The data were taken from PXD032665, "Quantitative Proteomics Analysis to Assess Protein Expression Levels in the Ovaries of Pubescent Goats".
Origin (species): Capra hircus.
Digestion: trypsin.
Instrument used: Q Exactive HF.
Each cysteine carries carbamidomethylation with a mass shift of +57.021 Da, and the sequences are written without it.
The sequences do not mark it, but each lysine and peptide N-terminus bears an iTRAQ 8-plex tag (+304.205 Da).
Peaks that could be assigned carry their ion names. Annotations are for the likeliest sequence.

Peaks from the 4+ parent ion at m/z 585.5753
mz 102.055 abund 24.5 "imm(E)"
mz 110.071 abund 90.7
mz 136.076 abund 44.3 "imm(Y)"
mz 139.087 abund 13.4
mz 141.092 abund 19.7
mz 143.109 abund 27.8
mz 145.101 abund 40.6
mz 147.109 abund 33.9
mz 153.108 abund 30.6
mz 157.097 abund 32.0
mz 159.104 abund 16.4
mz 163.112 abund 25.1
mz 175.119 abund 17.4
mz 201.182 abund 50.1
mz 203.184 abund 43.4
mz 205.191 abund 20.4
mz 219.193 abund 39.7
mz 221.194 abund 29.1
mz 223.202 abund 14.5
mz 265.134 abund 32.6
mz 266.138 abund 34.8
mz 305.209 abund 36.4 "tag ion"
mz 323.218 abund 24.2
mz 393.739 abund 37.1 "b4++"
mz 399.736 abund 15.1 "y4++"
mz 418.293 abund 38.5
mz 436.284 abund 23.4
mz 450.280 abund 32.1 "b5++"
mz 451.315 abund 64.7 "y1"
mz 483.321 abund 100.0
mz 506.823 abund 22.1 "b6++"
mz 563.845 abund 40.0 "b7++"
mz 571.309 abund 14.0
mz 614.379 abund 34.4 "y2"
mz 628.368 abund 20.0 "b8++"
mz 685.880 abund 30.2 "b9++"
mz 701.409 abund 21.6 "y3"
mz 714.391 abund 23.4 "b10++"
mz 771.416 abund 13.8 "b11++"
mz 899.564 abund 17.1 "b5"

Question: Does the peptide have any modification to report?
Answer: Yes, record deamidation on N9.

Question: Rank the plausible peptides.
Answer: VRPEIINEN(+0.98)GNPSYK
Probability: 98%
Next best: none in contention

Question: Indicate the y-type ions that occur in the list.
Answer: y1, y2, y3 and y4.

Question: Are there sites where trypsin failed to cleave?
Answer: None.